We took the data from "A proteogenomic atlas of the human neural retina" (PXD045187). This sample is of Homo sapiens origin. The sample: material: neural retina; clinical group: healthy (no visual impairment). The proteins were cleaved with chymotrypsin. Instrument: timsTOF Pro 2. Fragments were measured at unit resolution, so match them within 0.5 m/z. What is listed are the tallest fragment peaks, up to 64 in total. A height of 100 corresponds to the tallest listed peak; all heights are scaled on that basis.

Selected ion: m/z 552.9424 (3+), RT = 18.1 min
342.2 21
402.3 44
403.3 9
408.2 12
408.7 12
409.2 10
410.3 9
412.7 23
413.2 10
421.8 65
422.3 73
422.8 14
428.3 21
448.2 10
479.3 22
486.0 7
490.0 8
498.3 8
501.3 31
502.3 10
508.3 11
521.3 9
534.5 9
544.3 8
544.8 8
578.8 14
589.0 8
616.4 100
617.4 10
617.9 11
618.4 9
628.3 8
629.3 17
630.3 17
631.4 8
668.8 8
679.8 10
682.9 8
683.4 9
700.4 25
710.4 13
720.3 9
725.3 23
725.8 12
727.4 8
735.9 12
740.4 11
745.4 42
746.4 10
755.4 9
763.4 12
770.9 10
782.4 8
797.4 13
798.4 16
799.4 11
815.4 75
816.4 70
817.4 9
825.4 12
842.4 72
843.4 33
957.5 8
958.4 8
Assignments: 402.3 -> y3; 501.3 -> y4; 616.4 -> y5; 745.4 -> y6; 842.4 -> y7; 421.8 -> y7^2; 957.5 -> y8; 479.3 -> y8^2; 735.9 -> y13^2; 428.3 -> b4; 700.4 -> b7; 815.4 -> b8; 408.2 -> b8^2; 578.8 -> b11^2; 628.3 -> b12^2; 797.4 -> b8-H2O; 403.3 -> y3 13C; 502.3 -> y4 13C; 617.4 -> y5 13C; 746.4 -> y6 13C; 843.4 -> y7 13C
Possible identities:
  GEKLNGTDPEDVIRN [99%]
Precursor mass error: -3.7 ppm
Share of listed intensity explained: 52%
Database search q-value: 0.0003
Observed mass: 1655.805 Da
Peptide ends: one end was not made by the enzyme
Order taken from the database: G1-E2, K3-L4, N5-T7, I13-N15